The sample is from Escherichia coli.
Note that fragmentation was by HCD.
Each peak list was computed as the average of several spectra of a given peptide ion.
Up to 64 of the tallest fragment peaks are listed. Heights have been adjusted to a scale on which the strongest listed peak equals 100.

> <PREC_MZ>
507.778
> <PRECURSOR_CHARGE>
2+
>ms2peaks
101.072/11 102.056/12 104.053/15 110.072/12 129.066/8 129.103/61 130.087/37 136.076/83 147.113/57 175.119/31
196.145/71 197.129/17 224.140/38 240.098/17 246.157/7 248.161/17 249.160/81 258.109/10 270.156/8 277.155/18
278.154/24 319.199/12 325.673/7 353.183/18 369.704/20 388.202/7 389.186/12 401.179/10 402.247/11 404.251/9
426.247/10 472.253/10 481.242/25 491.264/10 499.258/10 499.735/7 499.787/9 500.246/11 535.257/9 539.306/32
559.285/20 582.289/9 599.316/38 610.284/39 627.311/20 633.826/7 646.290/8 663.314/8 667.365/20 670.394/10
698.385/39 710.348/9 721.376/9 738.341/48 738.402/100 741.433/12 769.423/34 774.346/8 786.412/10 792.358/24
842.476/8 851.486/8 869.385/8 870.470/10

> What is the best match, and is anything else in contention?
YIAQHNIR
Certainty: secure

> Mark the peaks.
| m/z | ion |
|---|---|
| 101.072 | Imm-Q |
| 110.072 | Imm-H |
| 136.076 | Imm-Y |
| 175.119 | y1 |
| 249.160 | a2 |
| 270.156 | y4 2+ |
| 277.155 | b2 |
| 325.673 | y5-NH3 2+ |
| 369.704 | y6 2+ |
| 402.247 | y3 |
| 426.247 | y7 2+ |
| 539.306 | y4 |
| 667.365 | y5 |
| 721.376 | y6-NH3 |
| 738.402 | y6 |
| 851.486 | y7 |

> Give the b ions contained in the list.
b2.